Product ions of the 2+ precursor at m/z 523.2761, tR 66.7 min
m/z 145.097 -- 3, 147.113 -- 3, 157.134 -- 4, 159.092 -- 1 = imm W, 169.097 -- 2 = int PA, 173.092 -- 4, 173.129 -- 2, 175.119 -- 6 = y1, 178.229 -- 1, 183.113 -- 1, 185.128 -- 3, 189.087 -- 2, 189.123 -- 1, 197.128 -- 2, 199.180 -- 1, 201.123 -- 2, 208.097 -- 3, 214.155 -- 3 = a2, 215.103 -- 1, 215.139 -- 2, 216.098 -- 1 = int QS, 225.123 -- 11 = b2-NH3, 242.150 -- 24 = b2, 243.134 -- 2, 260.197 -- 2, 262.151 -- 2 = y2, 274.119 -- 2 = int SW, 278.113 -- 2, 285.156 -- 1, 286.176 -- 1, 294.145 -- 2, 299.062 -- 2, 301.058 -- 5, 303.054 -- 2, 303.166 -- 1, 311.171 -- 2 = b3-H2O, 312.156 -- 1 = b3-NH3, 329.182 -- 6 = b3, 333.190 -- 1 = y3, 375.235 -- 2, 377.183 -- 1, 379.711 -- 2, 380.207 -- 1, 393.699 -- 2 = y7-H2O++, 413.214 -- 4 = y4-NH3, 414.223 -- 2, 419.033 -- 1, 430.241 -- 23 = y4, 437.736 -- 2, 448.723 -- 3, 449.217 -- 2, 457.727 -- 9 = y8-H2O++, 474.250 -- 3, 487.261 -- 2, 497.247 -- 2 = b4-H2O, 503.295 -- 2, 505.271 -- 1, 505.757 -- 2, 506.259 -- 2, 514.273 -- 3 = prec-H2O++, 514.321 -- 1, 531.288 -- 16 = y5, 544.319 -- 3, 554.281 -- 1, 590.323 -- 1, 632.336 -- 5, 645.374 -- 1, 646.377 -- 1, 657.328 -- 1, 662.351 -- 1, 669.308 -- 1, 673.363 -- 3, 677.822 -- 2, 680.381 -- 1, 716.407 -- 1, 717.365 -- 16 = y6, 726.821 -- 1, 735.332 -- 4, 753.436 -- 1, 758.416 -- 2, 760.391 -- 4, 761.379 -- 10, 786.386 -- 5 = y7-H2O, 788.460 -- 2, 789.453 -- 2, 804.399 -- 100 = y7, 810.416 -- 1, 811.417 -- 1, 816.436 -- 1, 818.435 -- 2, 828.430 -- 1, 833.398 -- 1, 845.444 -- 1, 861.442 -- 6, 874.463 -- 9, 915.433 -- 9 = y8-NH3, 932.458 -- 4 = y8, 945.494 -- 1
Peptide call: LQSWTPASR - almost certain, 99%
PTMs: none
Share of listed intensity explained: 62%
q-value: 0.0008
Protein match: G2 and S phase-expressed protein 1 (Gtse1, Q8R080)
Protein positions: 474-482
Organism: Mus musculus
Measured neutral mass: 1044.538 Da

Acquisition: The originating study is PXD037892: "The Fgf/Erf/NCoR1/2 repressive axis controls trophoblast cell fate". The sample comes from Mus musculus. Sample details: strain: TSGFP trophoblast stem cell line; material: trophoblast stem cells; genotype: Tbl1x-3xFlag overexpression; treatment: PD0325901; dose: 3 µM; extract: anti-FLAG co-immunoprecipitation of nuclear extract, on-bead digest; method: Orbitrap Fusion Lumos. Protein cleavage by trypsin. Acquired with HCD fragmentation.